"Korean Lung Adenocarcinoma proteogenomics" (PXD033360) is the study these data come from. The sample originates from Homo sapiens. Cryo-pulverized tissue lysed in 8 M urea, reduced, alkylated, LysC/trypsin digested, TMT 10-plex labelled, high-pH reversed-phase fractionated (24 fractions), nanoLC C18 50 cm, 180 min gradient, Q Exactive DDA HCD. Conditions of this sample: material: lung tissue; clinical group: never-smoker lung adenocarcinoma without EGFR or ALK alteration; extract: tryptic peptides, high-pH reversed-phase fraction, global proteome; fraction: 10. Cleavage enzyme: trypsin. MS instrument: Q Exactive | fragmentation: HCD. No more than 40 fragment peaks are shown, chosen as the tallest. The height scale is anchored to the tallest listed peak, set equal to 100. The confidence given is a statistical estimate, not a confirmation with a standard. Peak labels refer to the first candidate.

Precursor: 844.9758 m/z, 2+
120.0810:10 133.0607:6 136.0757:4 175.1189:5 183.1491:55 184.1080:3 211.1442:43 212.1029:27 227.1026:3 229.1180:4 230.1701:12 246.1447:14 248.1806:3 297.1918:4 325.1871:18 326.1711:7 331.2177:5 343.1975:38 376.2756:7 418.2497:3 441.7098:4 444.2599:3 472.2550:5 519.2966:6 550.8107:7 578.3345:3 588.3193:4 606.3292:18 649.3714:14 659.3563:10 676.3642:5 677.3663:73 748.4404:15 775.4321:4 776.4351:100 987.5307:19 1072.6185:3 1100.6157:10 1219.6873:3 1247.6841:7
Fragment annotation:
* 776.4351 = b6
* 677.3663 = b5
* 183.1491 = int PL-CO
* 211.1442 = int PL
* 343.1975 = y3
* 212.1029 = int PN
* 987.5307 = b8
* 325.1871 = y3-H2O
* 606.3292 = b4
* 748.4404 = a6
* 246.1447 = y2
* 649.3714 = a5
* 230.1701 = cleaved tag
* 120.0810 = Imm-F
* 1100.6157 = b9
* 659.3563 = b5-H2O
* 1247.6841 = b10
* 326.1711 = y3-NH3
* 133.0607 = y1
* 519.2966 = b3
* 331.2177 = b1
* 472.2550 = int PNLF
* 588.3193 = b4-H2O
* 229.1180 = y2-NH3
* 418.2497 = b2
* 1072.6185 = a9
* 578.3345 = a4
* 1219.6873 = a10
* 184.1080 = int PN-CO
Matches:
1. (tmt)-TSTSAVPNLFVPLN [99%]
Chemical formula: C74[13C]4H126N17[15N]O23; Intensity explained: 92%; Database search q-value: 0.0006; Taxon: Homo sapiens; Order taken from the database: P7-N8